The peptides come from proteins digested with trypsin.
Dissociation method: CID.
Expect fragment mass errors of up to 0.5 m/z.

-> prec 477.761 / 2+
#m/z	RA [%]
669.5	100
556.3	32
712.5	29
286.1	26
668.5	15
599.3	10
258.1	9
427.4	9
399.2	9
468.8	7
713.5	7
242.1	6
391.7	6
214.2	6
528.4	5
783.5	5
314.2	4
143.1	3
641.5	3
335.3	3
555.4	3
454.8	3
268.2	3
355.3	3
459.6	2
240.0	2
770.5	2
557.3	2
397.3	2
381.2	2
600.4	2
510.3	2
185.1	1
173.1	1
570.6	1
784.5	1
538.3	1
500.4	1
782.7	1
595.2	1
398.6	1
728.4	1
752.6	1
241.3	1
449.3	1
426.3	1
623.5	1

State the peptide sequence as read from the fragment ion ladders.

The neutral mass of the precursor (m/z 477.761, 2+) is 953.507 Da.

In the y series, reading runs from the C-terminus and begins at water plus a proton (19.018):
y(n) 314.2: +295.2 = an unread stretch
y(n) 427.4: +113.2 = L/I
y(n) 556.3: +128.9 = E
y(n) 669.5: +113.2 = L/I
Last y ion to MH+: 285.0 = perhaps E + R, or V + W (order unknown)

b ladder, read from the N-terminal end, beginning with a proton (1.007):
b(n) 286.1: +285.1 = perhaps E + R, or V + W (order unknown)
b(n) 399.2: +113.1 = L/I
b(n) 528.4: +129.2 = E
b(n) 641.5: +113.1 = L/I
b(n) 770.5: +129.0 = E
Last b -> MH+ - H2O (whole peptide): 166.0 = an unread stretch

So far the sequence reads <285.1>LELE<166.0>, with masses in place of the unread parts. Each L may be isoleucine.

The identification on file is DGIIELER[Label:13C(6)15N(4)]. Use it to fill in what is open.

The gap of 285.1 is DGI, calculated 285.132.
The gap of 166.0 is R[Label:13C(6)15N(4)], calculated 166.109.
Total: 953.506 Da calculated, 953.507 Da from the precursor.

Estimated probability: 99%
Marked peaks:
- 669.5: y5
- 556.3: y4
- 286.1: b3
- 258.1: a3
- 427.4: y3
- 399.2: b4
- 391.7: y6²⁺
- 528.4: b5
- 314.2: y2
- 641.5: b6
- 335.3: y5²⁺
- 268.2: b3-H2O
- 770.5: b7
- 557.3: y4 iso1